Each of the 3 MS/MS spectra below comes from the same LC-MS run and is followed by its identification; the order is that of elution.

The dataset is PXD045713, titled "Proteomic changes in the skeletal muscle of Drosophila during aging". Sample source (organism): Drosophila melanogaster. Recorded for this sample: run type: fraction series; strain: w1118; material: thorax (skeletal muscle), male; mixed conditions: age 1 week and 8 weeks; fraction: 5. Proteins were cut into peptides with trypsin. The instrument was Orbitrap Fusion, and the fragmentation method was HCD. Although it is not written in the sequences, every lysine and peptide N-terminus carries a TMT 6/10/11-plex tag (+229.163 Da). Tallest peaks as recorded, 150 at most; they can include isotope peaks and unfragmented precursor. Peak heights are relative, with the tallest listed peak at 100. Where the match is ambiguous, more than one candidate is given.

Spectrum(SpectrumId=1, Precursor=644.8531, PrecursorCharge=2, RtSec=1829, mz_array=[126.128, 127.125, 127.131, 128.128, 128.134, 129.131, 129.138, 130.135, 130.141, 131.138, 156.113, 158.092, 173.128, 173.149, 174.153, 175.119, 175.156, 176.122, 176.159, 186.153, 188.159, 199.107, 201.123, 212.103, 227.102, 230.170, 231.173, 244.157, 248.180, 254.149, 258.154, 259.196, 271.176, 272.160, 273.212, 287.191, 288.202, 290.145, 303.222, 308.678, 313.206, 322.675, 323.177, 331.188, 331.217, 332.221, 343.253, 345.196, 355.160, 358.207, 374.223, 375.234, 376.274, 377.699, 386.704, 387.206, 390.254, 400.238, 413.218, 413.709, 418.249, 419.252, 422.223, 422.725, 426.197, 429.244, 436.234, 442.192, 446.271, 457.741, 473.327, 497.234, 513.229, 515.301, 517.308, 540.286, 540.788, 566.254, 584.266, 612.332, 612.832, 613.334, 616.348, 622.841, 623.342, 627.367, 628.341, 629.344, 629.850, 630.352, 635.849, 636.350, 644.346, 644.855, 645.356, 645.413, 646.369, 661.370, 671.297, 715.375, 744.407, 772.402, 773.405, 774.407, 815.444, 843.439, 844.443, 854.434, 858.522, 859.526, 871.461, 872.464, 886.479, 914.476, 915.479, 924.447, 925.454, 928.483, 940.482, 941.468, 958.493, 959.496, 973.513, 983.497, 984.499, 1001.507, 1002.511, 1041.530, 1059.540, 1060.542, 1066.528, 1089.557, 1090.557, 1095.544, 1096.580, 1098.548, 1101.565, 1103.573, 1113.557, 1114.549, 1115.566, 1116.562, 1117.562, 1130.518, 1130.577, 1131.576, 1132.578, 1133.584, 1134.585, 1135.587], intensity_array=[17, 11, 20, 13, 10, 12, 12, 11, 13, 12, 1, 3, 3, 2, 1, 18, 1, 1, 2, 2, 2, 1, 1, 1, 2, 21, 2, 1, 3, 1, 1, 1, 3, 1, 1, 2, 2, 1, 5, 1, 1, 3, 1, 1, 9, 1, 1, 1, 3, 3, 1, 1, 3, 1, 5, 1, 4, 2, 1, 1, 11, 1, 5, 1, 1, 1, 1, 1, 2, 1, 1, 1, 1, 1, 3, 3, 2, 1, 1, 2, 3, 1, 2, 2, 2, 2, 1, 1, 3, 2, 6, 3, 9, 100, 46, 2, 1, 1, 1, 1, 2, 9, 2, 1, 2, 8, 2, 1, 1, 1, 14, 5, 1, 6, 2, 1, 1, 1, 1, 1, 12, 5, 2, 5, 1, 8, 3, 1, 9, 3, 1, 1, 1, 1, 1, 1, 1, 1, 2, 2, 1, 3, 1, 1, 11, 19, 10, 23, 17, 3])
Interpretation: TSPEQAASIR, probability 0.99
Calculated mass: 1287.6986 Da
Intensity explained: 71%
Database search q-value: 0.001
Order taken from the database: E4-Q5
Identified fragments: 175.119 (y1 +R), 288.202 (y2 +I), 375.234 (y3 +S), 446.271 (y4 +A), 517.308 (y5 +A), 871.461 (y8 +PEQ), 436.234 (y8++), 958.493 (y9 +S), 331.217 (b1 +T), 418.249 (b2 +S), 515.301 (b3 +P), 772.402 (b5 +EQ), 843.439 (b6 +A), 914.476 (b7 +A), 1001.507 (b8 +S), 158.092 (y1-NH3), 271.176 (y2-NH3), 358.207 (y3-NH3), 429.244 (y4-NH3), 628.341 (y6-NH3), 854.434 (y8-NH3), 940.482 (y9-H2O), 941.468 (y9-NH3), 400.238 (b2-H2O), 983.497 (b8-H2O), 1096.580 (b9-H2O), 303.222 (a1), 390.254 (a2), 744.407 (a5), 815.444 (a6), 886.479 (a7), 973.513 (a8), 635.849 (precursor-H2O++), 644.855 (precursor++), 173.128 (internal SI-CO), 199.107 (internal PE-CO), 201.123 (internal SI), 227.102 (internal PE), 254.149 (internal ASI-H2O), 272.160 (internal ASI), 355.160 (internal PEQ), 426.197 (internal PEQA), 442.192 (internal SPEQ), 497.234 (internal PEQAA), 584.266 (internal PEQAAS), 230.170 (cleaved tag), 126.128 (reporter), 127.125 (reporter), 127.131 (reporter), 128.128 (reporter), 128.134 (reporter), 129.131 (reporter), 129.138 (reporter), 130.135 (reporter), 130.141 (reporter), 131.138 (reporter), 176.122 (y1 isotope), 231.173 (cleaved tag isotope), 332.221 (b1 isotope), 419.252 (b2 isotope), 629.344 (y6-NH3 isotope), 636.350 (precursor-H2O++ isotope), 645.356 (precursor++ isotope), 773.405 (b5 isotope), 774.407 (b5 2nd isotope), 844.443 (b6 isotope), 872.464 (y8 isotope), 915.479 (b7 isotope), 959.496 (y9 isotope), 984.499 (b8-H2O isotope), 1002.511 (b8 isotope)

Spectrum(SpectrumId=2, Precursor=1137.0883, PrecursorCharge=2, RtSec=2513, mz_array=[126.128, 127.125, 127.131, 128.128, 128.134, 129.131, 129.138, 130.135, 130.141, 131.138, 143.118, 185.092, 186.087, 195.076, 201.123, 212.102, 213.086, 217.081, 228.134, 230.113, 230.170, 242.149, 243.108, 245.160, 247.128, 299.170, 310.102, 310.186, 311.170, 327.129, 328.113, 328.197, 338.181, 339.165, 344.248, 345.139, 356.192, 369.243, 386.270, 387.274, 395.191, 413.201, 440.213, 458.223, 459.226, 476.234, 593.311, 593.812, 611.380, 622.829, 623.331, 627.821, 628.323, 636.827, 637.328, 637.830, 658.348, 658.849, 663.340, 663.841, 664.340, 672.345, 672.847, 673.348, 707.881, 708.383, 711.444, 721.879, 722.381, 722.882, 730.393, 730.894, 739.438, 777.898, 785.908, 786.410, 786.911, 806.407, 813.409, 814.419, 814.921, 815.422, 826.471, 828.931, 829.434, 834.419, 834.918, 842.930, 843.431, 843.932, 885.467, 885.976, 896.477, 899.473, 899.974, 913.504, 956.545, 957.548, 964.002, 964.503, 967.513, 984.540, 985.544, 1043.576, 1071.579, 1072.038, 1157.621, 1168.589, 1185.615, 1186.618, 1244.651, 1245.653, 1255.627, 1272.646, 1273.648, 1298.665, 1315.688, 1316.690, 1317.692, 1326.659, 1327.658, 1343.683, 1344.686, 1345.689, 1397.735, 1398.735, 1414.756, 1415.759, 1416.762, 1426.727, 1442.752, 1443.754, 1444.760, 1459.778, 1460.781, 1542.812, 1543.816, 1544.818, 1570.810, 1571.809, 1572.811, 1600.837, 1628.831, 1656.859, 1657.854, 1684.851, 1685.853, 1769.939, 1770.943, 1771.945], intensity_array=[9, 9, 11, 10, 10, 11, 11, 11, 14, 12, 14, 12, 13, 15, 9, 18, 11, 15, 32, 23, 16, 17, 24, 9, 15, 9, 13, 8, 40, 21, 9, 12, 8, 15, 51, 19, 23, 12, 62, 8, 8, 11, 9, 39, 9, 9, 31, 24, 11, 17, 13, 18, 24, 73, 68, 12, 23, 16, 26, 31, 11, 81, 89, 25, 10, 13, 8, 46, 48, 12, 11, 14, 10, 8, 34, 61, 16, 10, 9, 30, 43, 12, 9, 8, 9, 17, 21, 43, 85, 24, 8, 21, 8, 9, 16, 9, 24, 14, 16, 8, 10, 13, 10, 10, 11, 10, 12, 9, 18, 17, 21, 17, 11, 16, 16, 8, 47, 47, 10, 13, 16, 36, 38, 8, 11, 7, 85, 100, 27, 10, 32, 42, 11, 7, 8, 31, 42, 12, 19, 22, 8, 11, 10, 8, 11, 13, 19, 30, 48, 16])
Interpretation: RPQQSSASNSAVQGGIQTDI, probability 0.99
Calculated mass: 2272.1610 Da
Intensity explained: 75%
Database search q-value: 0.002
Order taken from the database: P2-Q3, Q17-T18, D19-I20
Identified fragments: 247.128 (y2 +DI), 476.234 (y4 +QT), 386.270 (b1 +R), 611.380 (b3 +PQ), 739.438 (b4 +Q), 826.471 (b5 +S), 913.504 (b6 +S), 984.540 (b7 +A), 1071.579 (b8 +S), 1185.615 (b9 +N), 1272.646 (b10 +S), 636.827 (b10++), 1343.683 (b11 +A), 672.345 (b11++), 1442.752 (b12 +V), 721.879 (b12++), 1570.810 (b13 +Q), 785.908 (b13++), 814.419 (b14++ +G), 1684.851 (b15 +G), 842.930 (b15++), 899.473 (b16++ +I), 458.223 (y4-H2O), 628.323 (y6-H2O), 813.409 (y8-H2O), 896.477 (b6-NH3), 967.513 (b7-NH3), 1168.589 (b9-NH3), 1255.627 (b10-NH3), 627.821 (b10-H2O++), 1326.659 (b11-NH3), 663.340 (b11-H2O++), 834.419 (b15-NH3++), 711.444 (a4), 956.545 (a7), 1043.576 (a8), 1157.621 (a9), 1244.651 (a10), 1315.688 (a11), 1414.756 (a12), 1542.812 (a13), 1656.859 (a15), 228.134 (internal GGI), 243.108 (internal QGG), 299.170 (internal AVQ), 327.129 (internal QTD-H2O), 345.139 (internal QTD), 356.192 (internal AVQG), 230.170 (cleaved tag), 126.128 (reporter), 127.125 (reporter), 127.131 (reporter), 128.128 (reporter), 128.134 (reporter), 129.131 (reporter), 129.138 (reporter), 130.135 (reporter), 130.141 (reporter), 131.138 (reporter), 387.274 (b1 isotope), 459.226 (y4-H2O isotope), 637.328 (b10++ isotope), 637.830 (b10++ 2nd isotope), 663.841 (b11-H2O++ isotope), 664.340 (b11-H2O++ 2nd isotope), 672.847 (b11++ isotope), 673.348 (b11++ 2nd isotope), 722.381 (b12++ isotope), 722.882 (b12++ 2nd isotope), 786.410 (b13++ isotope), 786.911 (b13++ 2nd isotope), 814.921 (b14++ isotope), 815.422 (b14++ 2nd isotope), 834.918 (b15-NH3++ isotope), 843.431 (b15++ isotope), 843.932 (b15++ 2nd isotope), 899.974 (b16++ isotope), 957.548 (a7 isotope), 985.544 (b7 isotope), 1186.618 (b9 isotope), 1245.653 (a10 isotope), 1273.648 (b10 isotope), 1316.690 (a11 isotope), 1317.692 (a11 2nd isotope), 1327.658 (b11-NH3 isotope), 1344.686 (b11 isotope), 1345.689 (b11 2nd isotope), 1415.759 (a12 isotope), 1416.762 (a12 2nd isotope), 1443.754 (b12 isotope), 1444.760 (b12 2nd isotope), 1543.816 (a13 isotope), 1544.818 (a13 2nd isotope), 1571.809 (b13 isotope), 1572.811 (b13 2nd isotope), 1657.854 (a15 isotope), 1685.853 (b15 isotope)

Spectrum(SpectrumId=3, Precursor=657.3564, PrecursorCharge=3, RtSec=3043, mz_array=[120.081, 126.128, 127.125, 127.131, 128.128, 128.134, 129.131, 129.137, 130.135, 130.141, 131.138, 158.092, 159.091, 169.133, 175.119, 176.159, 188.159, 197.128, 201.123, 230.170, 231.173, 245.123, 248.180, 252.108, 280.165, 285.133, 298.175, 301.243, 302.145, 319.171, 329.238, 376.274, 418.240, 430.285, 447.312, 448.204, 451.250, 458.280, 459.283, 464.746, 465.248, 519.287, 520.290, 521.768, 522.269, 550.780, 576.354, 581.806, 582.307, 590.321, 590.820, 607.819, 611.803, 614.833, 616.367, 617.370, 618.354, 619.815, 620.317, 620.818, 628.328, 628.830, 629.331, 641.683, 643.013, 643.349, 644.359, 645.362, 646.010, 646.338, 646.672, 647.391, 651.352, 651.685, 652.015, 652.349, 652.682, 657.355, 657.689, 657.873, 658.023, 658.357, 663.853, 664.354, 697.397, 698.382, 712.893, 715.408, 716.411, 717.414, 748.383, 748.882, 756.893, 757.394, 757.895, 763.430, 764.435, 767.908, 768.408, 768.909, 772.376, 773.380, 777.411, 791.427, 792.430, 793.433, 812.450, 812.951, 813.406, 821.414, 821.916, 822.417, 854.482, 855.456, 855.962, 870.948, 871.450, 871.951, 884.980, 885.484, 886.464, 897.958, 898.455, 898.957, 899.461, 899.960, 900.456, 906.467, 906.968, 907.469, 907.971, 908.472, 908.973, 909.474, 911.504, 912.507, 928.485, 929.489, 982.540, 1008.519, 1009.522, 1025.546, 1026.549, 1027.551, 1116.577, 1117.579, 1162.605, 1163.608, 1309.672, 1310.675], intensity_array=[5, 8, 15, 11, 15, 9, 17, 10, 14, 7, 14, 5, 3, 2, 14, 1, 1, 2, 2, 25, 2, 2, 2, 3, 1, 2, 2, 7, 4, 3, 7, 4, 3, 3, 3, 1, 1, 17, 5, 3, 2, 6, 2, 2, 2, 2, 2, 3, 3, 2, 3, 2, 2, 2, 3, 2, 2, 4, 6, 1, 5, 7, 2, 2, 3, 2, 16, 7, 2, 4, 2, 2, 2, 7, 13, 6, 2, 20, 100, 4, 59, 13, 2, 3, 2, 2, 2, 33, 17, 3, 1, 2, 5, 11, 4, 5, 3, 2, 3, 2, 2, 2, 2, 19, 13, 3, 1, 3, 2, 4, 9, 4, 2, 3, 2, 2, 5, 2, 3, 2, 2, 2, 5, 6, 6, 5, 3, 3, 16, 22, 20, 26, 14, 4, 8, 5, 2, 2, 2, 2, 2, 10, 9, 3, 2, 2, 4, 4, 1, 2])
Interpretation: VEWFHNGRPVTVGSR, probability 0.99
Calculated mass: 1969.0485 Da
Intensity explained: 56%
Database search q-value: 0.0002
Order taken from the database: G7-R8, G13-S14
Identified fragments: 175.119 (y1 +R), 319.171 (y3 +GS), 418.240 (y4 +V), 519.287 (y5 +T), 618.354 (y6 +V), 715.408 (y7 +P), 590.321 (y11++), 663.853 (y12++ +F), 756.893 (y13++ +W), 821.414 (y14++ +E), 329.238 (b1 +V), 458.280 (b2 +E), 644.359 (b3 +W), 791.427 (b4 +F), 928.485 (b5 +H), 464.746 (b5++), 521.768 (b6++ +N), 628.328 (b8++ +GR), 158.092 (y1-NH3), 245.123 (y2-NH3), 302.145 (y3-NH3), 697.397 (y7-H2O), 698.382 (y7-NH3), 854.482 (y8-NH3), 911.504 (y9-NH3), 1025.546 (y10-NH3), 1162.605 (y11-NH3), 581.806 (y11-NH3++), 1309.672 (y12-NH3), 748.383 (y13-NH3++), 619.815 (b8-NH3++), 767.908 (b11-H2O++), 301.243 (a1), 430.285 (a2), 616.367 (a3), 763.430 (a4), 651.352 (precursor-H2O+++), 651.685 (precursor-NH3+++), 657.355 (precursor+++), 169.133 (internal PV-CO), 197.128 (internal PV), 201.123 (internal VT), 252.108 (internal HN), 280.165 (internal PVT-H2O), 285.133 (internal FH), 298.175 (internal PVT), 120.081 (imm F), 159.091 (imm W), 230.170 (cleaved tag), 126.128 (reporter), 127.125 (reporter), 127.131 (reporter), 128.128 (reporter), 128.134 (reporter), 129.131 (reporter), 129.137 (reporter), 130.135 (reporter), 130.141 (reporter), 131.138 (reporter), 231.173 (cleaved tag isotope), 459.283 (b2 isotope), 465.248 (b5++ isotope), 520.290 (y5 isotope), 522.269 (b6++ isotope), 582.307 (y11-NH3++ isotope), 590.820 (y11++ isotope), 617.370 (a3 isotope), 620.317 (b8-NH3++ isotope), 620.818 (b8-NH3++ 2nd isotope), 628.830 (b8++ isotope), 629.331 (b8++ 2nd isotope), 645.362 (b3 isotope), 652.015 (precursor-NH3+++ isotope), 652.349 (precursor-NH3+++ 2nd isotope), 652.682 (precursor-NH3+++ 3rd isotope), 664.354 (y12++ isotope), 716.411 (y7 isotope), 717.414 (y7 2nd isotope), 748.882 (y13-NH3++ isotope), 764.435 (a4 isotope), 768.408 (b11-H2O++ isotope), 768.909 (b11-H2O++ 2nd isotope), 792.430 (b4 isotope), 793.433 (b4 2nd isotope), 912.507 (y9-NH3 isotope), 929.489 (b5 isotope), 1026.549 (y10-NH3 isotope), 1027.551 (y10-NH3 2nd isotope), 1163.608 (y11-NH3 isotope), 1310.675 (y12-NH3 isotope)